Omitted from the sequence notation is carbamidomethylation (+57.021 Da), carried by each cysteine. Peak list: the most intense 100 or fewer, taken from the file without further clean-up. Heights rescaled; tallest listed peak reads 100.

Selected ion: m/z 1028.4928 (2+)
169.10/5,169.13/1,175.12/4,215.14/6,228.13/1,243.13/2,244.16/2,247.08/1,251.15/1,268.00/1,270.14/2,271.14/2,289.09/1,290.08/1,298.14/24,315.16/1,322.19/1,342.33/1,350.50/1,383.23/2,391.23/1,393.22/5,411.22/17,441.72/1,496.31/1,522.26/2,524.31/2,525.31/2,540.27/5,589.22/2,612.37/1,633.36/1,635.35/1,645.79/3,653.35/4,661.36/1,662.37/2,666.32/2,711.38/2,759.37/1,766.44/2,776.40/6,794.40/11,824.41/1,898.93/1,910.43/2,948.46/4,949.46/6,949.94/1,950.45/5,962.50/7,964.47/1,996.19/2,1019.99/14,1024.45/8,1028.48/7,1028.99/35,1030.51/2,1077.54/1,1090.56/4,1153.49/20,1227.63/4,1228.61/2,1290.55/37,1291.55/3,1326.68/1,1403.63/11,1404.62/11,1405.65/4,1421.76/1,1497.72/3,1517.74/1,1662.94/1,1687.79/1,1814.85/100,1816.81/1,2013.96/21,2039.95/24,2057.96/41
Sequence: EIPAEILHEDDQCLAFR
Estimated confidence: 0.99
Formula: C89H138N24O30S; Monoisotopic mass: 2054.9731 Da; Precursor mass error: -1.0 ppm; Share of listed intensity explained: 35%; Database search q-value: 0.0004; From protein: HIT domain-containing protein (NEMVEDRAFT_v1g231092, A7SX81); Protein's organism: Nematostella vectensis; Measured neutral mass: 2054.971 Da; Residues whose order the peaks leave open: E1-I2, P3-A4, Q12-L14
Fragment annotation:
1290.55 → y10
298.14 → internal PAE
1153.49 → y9
411.22 → b4
1019.99 → precursor-NH3++
794.40 → y6
1403.63 → y11
1024.45 → y8
215.14 → a2
540.27 → b5
393.22 → y3
175.12 → y1
653.35 → b6
645.79 → y10++
1291.55 → y10 iso1
383.23 → a4
243.13 → b2
522.26 → b5-H2O
766.44 → b7
524.31 → internal PAEIL
661.36 → internal PAEILH
635.35 → b6-H2O
322.19 → y2
898.93 → y15-NH3++

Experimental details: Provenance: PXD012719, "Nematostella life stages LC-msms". The sample was obtained from Nematostella vectensis. Digest: trypsin. Analysis was carried out on Q Exactive. Peaks come from MaxQuant's processed lists, in which most multiply charged fragments are given as 1+.